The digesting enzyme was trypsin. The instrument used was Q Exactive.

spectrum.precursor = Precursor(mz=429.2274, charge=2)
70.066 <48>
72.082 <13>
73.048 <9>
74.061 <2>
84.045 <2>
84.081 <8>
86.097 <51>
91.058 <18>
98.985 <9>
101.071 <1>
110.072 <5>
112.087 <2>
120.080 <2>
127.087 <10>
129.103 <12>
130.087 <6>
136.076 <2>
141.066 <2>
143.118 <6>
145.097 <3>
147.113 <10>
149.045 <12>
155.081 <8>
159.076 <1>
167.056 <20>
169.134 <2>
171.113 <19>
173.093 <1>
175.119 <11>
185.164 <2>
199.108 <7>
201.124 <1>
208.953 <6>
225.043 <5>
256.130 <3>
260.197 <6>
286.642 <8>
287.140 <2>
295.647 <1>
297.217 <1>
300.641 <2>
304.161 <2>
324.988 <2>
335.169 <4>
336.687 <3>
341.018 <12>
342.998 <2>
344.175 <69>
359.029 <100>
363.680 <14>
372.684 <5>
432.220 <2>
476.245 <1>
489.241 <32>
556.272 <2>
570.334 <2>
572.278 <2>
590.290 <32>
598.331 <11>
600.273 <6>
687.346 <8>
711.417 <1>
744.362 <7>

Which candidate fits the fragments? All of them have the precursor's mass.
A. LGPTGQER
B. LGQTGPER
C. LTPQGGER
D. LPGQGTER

LGPTGQER, labeled A.

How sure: 99%
Peaks accounted for: 175.119 [y1+], 304.161 [y2+], 432.220 [y3+], 489.241 [y4+], 590.290 [y5+], 295.647 [y5++], 687.346 [y6+], 344.175 [y6++], 744.362 [y7+], 372.684 [y7++], 171.113 [b2+], 572.278 [y5-H2O+], 286.642 [y5-H2O++], 335.169 [y6-H2O++], 363.680 [y7-H2O++], 143.118 [a2+], 127.087 [internal GP-CO], 141.066 [internal TG-H2O], 155.081 [internal GP], 159.076 [internal TG], 199.108 [internal PT], 256.130 [internal GPT], 70.066 [imm P], 74.061 [imm T], 84.045 [imm E-H2O], 86.097 [imm L/I], 101.071 [imm Q], 112.087 [imm R-NH3]